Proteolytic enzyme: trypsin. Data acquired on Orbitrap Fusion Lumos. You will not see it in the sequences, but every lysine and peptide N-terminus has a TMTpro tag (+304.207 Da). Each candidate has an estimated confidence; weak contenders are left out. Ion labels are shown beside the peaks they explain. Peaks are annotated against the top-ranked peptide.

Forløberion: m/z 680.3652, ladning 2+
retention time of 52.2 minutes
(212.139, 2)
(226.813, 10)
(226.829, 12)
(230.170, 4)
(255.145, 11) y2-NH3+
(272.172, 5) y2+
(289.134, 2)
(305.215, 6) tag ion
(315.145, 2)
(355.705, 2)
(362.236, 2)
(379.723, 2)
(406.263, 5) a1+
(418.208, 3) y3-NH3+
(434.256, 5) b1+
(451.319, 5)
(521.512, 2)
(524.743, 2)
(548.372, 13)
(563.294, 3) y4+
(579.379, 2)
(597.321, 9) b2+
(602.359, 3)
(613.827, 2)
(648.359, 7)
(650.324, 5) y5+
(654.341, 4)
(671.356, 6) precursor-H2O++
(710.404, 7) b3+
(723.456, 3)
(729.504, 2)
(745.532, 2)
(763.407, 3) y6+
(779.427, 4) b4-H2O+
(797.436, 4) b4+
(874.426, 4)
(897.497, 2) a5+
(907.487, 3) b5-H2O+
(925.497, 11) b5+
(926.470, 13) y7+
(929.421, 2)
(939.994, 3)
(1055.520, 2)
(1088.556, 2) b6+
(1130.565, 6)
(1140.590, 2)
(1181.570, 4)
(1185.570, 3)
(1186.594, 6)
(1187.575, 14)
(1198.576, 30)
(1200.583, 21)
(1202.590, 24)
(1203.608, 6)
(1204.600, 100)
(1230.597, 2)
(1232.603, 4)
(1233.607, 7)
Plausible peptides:
1. EYLSQYPR (high, 99%)
Elemental formula: C56[13C]7H95N13[15N]2O18; Cleavages seen: 6 of 7; Measured neutral mass: 1358.716 Da; Order not fixed by the main ion series: P7-R8